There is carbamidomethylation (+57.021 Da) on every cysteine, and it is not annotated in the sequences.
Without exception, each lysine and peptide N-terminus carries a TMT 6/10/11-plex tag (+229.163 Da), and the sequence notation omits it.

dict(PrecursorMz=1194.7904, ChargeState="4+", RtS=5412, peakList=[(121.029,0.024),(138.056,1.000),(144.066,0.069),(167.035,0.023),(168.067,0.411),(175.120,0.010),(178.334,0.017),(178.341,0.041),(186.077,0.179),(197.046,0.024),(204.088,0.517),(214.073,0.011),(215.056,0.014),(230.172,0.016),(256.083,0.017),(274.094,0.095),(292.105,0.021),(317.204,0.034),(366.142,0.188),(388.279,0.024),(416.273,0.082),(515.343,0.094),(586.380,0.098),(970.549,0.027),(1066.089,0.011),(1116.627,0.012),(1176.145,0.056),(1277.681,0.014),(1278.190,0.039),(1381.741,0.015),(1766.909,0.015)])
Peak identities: y1 (175.120), b1 (317.204), b2 (416.273), b3 (515.343), b4 (586.380), b8 (970.549), a2 (388.279), HexNAc fragment (138.056), HexNAc fragment (144.066), HexNAc-2H2O (168.067), HexNAc-H2O (186.077), HexNAc (204.088), NeuAc-H2O (274.094), NeuAc (292.105), HexHexNAc (366.142), Y1^2+ (1176.145), Y2^2+ (1277.681), intact tag (230.172), Y2^2+ M+1 (1278.190)
Rank 1: SVVAPATDGGLNLTSTFLR, glycosylated (about 2628 Da of glycan, composition uncertain) (confidence 0.90)

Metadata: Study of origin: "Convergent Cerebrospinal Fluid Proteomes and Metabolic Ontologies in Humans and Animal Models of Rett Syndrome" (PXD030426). The study covers Homo sapiens and Rattus norvegicus. Cleavage enzyme: trypsin. Mass spectrometer: Orbitrap Fusion Lumos. Fragmentation method: HCD.